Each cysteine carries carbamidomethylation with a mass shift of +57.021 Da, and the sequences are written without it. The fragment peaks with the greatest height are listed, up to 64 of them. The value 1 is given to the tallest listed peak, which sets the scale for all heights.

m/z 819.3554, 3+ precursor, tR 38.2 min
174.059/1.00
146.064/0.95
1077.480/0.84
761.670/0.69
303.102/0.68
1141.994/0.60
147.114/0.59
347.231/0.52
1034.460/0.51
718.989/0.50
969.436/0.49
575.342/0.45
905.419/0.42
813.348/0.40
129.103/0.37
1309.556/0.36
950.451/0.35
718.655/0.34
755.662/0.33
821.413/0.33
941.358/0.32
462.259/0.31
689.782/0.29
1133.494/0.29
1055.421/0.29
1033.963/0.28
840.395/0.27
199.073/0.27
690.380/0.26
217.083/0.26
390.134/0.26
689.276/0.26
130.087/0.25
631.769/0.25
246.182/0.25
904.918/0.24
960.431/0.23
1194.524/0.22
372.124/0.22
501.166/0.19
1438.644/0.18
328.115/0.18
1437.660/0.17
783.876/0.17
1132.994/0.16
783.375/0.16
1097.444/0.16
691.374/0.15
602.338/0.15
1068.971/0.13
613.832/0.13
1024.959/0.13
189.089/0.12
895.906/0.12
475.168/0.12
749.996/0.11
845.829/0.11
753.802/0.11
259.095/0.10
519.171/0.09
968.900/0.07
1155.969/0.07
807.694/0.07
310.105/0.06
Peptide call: [Acetyl]-MESEEENKKDDEEMDIDTVK, firm
Monoisotopic mass: 2455.0254 Da; Share of listed intensity explained: 89%; Neutral mass: 2455.044 Da; Order not shown by the fragments: M14-D15
Assignments: 174.059 [b1], 146.064 [a1], 1077.480 [y18^2], 761.670 [y19^3], 303.102 [b2], 1141.994 [y19^2], 147.114 [y1], 347.231 [y3], 1034.460 [y17^2 M+1], 718.989 [y18^3 M+1], 969.436 [y16^2], 575.342 [y5], 905.419 [y15^2 M+1], 813.348 [parent-H2O^3], 129.103 [y1-H2O], 1309.556 [y11], 950.451 [y8], 718.655 [y18^3], 821.413 [y7], 941.358 [b15^2], 462.259 [y4], 689.782 [b11^2 M+1], 1133.494 [y19-NH3^2], 1055.421 [b17^2], 1033.963 [y17^2], 840.395 [y14^2], 199.073 [int ES-H2O], 217.083 [int ES], 390.134 [b3], 689.276 [b11^2], 130.087 [y1-NH3], 631.769 [b10^2], 246.182 [y2], 904.918 [y15^2], 960.431 [y16-H2O^2], 1194.524 [y10], 372.124 [b3-H2O], 501.166 [b4-H2O], 1437.660 [y12], 783.876 [y13^2 M+1], 1132.994 [y19-H2O^2], 783.375 [y13^2], 1068.971 [y18-NH3^2], 1024.959 [y17-H2O^2], 189.089 [int ES-CO], 895.906 [y15-H2O^2], 475.168 [int ESEE], 753.802 [b12^2], 259.095 [int EE]

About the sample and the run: Origin (species): Homo sapiens. Fragmentation type: HCD.